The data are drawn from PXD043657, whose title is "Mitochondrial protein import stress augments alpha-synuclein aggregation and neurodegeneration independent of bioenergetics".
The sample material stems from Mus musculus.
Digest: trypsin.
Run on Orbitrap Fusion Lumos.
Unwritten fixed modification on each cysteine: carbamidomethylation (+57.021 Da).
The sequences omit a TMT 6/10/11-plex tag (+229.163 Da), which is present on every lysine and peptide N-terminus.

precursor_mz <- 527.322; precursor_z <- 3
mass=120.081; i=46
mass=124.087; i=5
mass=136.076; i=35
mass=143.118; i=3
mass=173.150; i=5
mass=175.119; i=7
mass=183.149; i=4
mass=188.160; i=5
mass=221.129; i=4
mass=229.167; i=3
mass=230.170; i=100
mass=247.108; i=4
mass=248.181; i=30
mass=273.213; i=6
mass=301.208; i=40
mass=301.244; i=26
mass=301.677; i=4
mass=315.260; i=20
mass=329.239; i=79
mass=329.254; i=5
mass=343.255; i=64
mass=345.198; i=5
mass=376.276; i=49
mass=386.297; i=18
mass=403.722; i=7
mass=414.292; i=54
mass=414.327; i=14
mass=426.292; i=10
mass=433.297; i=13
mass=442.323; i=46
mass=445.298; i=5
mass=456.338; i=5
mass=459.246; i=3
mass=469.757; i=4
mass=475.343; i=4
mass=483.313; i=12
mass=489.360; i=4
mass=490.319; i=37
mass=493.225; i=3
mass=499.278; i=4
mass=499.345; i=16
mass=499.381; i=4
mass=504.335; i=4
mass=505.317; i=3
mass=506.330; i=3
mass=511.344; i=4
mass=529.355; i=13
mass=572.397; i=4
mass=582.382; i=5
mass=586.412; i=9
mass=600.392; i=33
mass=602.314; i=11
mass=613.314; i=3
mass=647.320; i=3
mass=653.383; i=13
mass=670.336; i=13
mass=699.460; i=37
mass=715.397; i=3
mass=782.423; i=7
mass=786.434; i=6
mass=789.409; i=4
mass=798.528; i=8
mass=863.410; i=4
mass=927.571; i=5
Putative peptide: LVSAVVEYGGK
Posterior probability: 0.99
Could also be: none
Modified residues: only the fixed ones; Calculated mass: 1578.9387 Da; Backbone bonds with an ion: 10 of 10; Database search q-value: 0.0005; Species: Mus musculus; Residues the ladder does not order: none
Assignments: {"136.076": "immonium Y", "230.170": "intact tag", "315.260": "a1", "343.255": "b1", "376.276": "y1", "414.327": "a2", "433.297": "y2", "442.323": "b2", "490.319": "y3", "511.344": "b3-H2O", "529.355": "b3", "572.397": "a4", "582.382": "b4-H2O", "600.392": "b4", "653.383": "y4", "699.460": "b5", "782.423": "y5", "798.528": "b6", "927.571": "b7"}